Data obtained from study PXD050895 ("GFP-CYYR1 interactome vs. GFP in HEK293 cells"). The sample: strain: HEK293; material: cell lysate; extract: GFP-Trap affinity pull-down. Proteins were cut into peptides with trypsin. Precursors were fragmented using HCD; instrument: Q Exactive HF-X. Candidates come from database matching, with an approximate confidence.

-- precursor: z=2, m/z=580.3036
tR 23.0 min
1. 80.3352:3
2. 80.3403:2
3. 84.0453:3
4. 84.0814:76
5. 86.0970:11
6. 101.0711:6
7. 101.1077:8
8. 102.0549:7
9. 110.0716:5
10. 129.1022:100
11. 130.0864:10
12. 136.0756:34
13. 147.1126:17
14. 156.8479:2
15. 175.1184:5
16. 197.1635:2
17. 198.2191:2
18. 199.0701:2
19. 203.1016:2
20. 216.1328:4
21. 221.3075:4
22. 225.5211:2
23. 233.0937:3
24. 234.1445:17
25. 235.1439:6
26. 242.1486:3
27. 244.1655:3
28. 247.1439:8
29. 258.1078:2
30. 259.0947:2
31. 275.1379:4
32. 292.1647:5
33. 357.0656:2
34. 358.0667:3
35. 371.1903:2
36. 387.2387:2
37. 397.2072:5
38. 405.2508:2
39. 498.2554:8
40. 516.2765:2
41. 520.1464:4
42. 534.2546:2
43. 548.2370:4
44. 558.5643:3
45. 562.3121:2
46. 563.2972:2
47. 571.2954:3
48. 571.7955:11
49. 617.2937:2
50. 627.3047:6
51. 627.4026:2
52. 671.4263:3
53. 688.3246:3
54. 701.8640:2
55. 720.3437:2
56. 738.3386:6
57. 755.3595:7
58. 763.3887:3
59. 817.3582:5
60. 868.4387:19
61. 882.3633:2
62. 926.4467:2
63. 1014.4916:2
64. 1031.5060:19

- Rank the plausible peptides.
  KYLQETYSK
Probability: 0.99

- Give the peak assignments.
  84.05 is E-H2O immonium, 84.08 is K-NH3 immonium, 86.10 is L/I immonium, 101.07 is Q immonium, 101.11 is a1, 102.05 is E immonium, 129.10 is y1-H2O, 130.09 is y1-NH3, 136.08 is Y immonium, 147.11 is y1, 216.13 is y2-H2O, 234.14 is y2, 242.15 is int. LQ, 258.11 is int. QE, 275.14 is b2-NH3, 292.16 is b2, 371.19 is int. LQE, 387.24 is b3-H2O, 397.21 is y3, 405.25 is b3, 498.26 is y4, 516.28 is b4-NH3, 534.25 is int. YLQE, 571.30 is prec-H2O²⁺, 571.80 is prec-NH3²⁺, 627.30 is y5, 738.34 is y6-NH3, 755.36 is y6, 763.39 is b6, 868.44 is y7, 926.45 is b7, 1031.51 is y8

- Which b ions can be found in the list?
  b2, b3, b6 and b7.

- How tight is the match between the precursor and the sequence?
  m/z calculated: 580.3033. Resulting error: +0.5 ppm.

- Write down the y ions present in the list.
  y1, y2, y3, y4, y5, y6, y7 and y8.

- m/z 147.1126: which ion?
  What appears at m/z 147.1126 is y1, namely the last residue (K), charge 1+.